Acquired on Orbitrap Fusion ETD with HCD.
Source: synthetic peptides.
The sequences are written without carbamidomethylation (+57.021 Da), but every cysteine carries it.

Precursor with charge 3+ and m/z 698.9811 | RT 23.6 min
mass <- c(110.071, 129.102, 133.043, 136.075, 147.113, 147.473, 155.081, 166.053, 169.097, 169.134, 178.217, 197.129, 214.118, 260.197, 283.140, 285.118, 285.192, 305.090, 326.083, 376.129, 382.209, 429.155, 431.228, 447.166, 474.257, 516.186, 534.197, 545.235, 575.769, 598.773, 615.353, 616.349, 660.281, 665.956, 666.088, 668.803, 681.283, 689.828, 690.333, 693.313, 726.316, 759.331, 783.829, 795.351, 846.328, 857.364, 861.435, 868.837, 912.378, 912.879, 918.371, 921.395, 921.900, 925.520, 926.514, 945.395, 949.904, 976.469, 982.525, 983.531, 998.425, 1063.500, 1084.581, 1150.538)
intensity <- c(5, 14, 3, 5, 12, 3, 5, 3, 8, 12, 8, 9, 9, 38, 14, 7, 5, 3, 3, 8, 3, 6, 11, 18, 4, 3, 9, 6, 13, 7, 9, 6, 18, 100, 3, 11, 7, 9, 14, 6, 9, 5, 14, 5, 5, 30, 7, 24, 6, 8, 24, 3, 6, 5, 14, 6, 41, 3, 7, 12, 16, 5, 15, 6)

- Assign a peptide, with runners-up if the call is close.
  VPGQFDDADSSDSENRDLK
ID confidence: secure, 99%

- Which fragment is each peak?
  y1-H2O = 129.102 | y1 = 147.113 | internal PG = 155.081 | a2 = 169.134 | b2 = 197.129 | y2 = 260.197 | internal PGQ = 283.140 | b4 = 382.209 | y7++ = 431.228 | internal PGQFD = 545.235 | y10++ = 575.769 | y18+++ = 665.956 | y12++ = 668.803 | y13++ = 726.316 | b7 = 759.331 | y14++ = 783.829 | y15++ = 857.364 | y7 = 861.435 | y16-NH3++ = 912.879 | b17++ = 918.371 | y16++ = 921.395 | y16++ isotope = 921.900 | b9 = 945.395 | y17++ = 949.904 | y8 = 976.469 | y18++ = 998.425 | y9 = 1063.500 | y10 = 1150.538